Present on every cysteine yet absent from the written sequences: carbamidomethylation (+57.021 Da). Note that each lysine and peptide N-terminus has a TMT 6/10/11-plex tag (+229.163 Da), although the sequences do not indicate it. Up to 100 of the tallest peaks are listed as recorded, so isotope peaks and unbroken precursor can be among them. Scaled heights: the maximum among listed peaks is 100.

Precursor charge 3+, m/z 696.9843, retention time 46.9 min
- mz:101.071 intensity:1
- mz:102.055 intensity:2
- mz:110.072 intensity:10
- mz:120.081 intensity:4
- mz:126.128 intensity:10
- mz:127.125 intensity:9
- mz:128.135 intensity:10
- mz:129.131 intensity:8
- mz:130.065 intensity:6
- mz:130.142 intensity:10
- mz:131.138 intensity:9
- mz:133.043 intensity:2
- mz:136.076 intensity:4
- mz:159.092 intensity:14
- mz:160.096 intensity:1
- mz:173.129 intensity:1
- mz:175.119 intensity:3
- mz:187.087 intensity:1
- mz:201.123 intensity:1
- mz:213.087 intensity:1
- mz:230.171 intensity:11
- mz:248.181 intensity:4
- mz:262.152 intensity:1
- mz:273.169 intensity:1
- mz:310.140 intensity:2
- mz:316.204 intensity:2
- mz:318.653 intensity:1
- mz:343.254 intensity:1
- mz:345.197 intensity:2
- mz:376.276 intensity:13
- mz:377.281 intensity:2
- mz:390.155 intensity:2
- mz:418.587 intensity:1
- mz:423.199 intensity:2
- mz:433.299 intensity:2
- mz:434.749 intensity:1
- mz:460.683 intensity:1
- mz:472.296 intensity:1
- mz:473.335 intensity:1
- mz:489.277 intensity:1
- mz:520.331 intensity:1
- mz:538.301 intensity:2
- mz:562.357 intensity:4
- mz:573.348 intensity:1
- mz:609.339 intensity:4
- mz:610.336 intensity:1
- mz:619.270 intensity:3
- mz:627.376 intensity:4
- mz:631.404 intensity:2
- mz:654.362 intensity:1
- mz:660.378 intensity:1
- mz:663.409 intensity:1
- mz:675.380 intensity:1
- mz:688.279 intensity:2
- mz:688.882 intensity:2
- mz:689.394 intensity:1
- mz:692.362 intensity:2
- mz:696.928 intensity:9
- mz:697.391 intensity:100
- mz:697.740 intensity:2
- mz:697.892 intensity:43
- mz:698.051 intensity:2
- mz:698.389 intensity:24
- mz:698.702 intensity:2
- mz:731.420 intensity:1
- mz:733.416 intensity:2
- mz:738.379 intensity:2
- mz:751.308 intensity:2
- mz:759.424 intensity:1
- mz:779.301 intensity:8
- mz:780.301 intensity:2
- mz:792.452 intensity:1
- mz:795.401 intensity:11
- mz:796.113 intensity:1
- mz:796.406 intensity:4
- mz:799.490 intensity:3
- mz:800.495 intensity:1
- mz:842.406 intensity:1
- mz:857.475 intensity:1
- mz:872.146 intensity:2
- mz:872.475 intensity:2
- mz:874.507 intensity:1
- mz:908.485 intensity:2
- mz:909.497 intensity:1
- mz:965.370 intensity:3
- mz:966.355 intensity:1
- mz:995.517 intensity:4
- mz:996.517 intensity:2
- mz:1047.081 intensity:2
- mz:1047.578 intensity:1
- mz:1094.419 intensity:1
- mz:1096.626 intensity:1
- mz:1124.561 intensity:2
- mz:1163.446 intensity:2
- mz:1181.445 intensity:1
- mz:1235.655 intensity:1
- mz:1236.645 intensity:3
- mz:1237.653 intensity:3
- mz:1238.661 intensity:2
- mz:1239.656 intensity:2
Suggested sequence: DCNCWESLGEAYLSR
Confidence: 99%
Alternative assignments: -
Chemical formula: C85[13C]4H134N23[15N]O30S2
Matched intensity: 32%
Cleavages seen: 12 of 14
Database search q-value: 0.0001
Measured neutral mass: 2087.931 Da
Order not fixed by the main ion series: C2-N3, Y12-L13
Identified fragments:
* 102.06 = Imm-E
* 126.13 = tag reporter
* 127.13 = tag reporter
* 128.14 = tag reporter
* 129.13 = tag reporter
* 130.14 = tag reporter
* 131.14 = tag reporter
* 133.04 = Imm-C(cam)
* 136.08 = Imm-Y
* 159.09 = Imm-W
* 160.10 = Imm-W isotope
* 175.12 = y1
* 230.17 = tag ion
* 262.15 = y2
* 345.20 = b1
* 538.30 = y4
* 609.34 = y5
* 619.27 = b3
* 738.38 = y6
* 751.31 = a4
* 779.30 = b4
* 780.30 = b4 isotope
* 795.40 = y7
* 796.41 = y7 isotope
* 908.49 = y8
* 995.52 = y9
* 996.52 = y9 isotope
* 1094.42 = b6
* 1124.56 = y10
* 1163.45 = b7-H2O

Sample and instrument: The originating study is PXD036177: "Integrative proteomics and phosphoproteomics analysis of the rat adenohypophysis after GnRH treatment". Source organism: Rattus norvegicus. Experimental condition: material: adenohypophysis; multiplexed conditions: negative control and GnRH (gonadorelin) treated. For digestion, trypsin was used. Instrument: Q Exactive HF; fragmentation: HCD.